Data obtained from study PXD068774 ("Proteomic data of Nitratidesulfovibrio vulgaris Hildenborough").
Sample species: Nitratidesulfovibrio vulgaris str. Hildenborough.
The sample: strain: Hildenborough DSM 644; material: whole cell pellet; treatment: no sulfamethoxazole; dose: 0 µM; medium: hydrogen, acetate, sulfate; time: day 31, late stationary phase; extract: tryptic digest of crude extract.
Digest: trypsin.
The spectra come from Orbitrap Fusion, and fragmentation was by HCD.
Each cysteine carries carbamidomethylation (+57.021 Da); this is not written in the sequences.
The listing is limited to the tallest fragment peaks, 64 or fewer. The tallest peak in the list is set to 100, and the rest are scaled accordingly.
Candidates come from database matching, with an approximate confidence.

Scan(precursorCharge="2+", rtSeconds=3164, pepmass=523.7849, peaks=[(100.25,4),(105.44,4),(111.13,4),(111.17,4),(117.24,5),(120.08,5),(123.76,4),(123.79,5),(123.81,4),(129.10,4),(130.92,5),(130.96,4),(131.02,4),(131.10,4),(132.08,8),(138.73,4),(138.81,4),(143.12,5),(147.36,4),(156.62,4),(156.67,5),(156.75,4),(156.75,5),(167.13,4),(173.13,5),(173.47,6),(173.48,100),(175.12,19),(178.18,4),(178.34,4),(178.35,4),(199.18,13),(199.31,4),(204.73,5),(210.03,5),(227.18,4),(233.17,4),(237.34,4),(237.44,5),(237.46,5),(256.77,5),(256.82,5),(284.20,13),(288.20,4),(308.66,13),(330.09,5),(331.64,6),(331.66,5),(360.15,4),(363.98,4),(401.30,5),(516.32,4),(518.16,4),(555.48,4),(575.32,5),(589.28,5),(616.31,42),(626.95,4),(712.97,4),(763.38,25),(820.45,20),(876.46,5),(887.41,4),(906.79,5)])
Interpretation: GIIFPQSER
Match probability: 0.98
Modified residues: none | Molecular formula: C47H75N13O14 | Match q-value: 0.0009 | Taxon: Nitratidesulfovibrio vulgaris | Residues the ladder does not order: G1-I2, P5-E8
Assignments:
- immonium F, 120.08
- a2, 143.12
- y1, 175.12
- b3, 284.20
- y5 2+, 308.66
- y5, 616.31
- y6, 763.38
- y7, 876.46